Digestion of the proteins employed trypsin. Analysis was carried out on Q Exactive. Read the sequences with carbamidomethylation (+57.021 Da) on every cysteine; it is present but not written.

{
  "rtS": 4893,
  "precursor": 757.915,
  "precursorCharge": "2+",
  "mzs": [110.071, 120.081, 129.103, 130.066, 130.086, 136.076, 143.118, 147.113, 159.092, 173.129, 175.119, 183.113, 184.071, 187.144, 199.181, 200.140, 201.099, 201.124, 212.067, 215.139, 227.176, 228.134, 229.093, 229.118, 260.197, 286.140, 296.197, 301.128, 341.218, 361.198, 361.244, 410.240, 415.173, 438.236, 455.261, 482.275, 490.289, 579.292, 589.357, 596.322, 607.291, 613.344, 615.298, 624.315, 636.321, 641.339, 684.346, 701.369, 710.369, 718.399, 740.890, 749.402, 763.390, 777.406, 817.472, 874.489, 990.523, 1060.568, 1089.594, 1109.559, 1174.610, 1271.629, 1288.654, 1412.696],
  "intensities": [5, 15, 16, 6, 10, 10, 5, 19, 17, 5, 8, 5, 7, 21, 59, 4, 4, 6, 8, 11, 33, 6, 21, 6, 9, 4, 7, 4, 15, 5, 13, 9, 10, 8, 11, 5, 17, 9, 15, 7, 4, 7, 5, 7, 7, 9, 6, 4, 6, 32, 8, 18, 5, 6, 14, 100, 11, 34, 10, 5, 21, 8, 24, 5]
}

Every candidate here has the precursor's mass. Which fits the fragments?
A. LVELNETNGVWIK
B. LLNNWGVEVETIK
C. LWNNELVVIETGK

The answer is B. How many b and y ions match? 4 for A, 16 for B and 2 for C.

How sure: 0.99
Fragment ions:
| m/z | ion |
|---|---|
| 147.113 | y_1 |
| 260.197 | y_2 |
| 361.244 | y_3 |
| 490.289 | y_4 |
| 589.357 | y_5 |
| 718.399 | y_6 |
| 817.472 | y_7 |
| 874.489 | y_8 |
| 1060.568 | y_9 |
| 1174.610 | y_10 |
| 1288.654 | y_11 |
| 701.369 | y_12^2 |
| 227.176 | b_2 |
| 341.218 | b_3 |
| 455.261 | b_4 |
| 641.339 | b_5 |
| 129.103 | y_1-H2O |
| 130.086 | y_1-NH3 |
| 579.292 | y_10-NH3^2 |
| 1271.629 | y_11-NH3 |
| 636.321 | y_11-NH3^2 |
| 438.236 | b_4-NH3 |
| 624.315 | b_5-NH3 |
| 199.181 | a_2 |
| 613.344 | a_5 |
| 749.402 | p-NH3^2 |
| 187.144 | int. TI-CO |
| 200.140 | int. LN-CO |
| 201.099 | int. NN-CO |
| 201.124 | int. VE-CO |
| 215.139 | int. TI |
| 228.134 | int. LN |
| 229.093 | int. NN |
| 229.118 | int. VE |
| 286.140 | int. GVE |
| 301.128 | int. NW |
| 415.173 | int. NNW |
| 159.092 | imm W |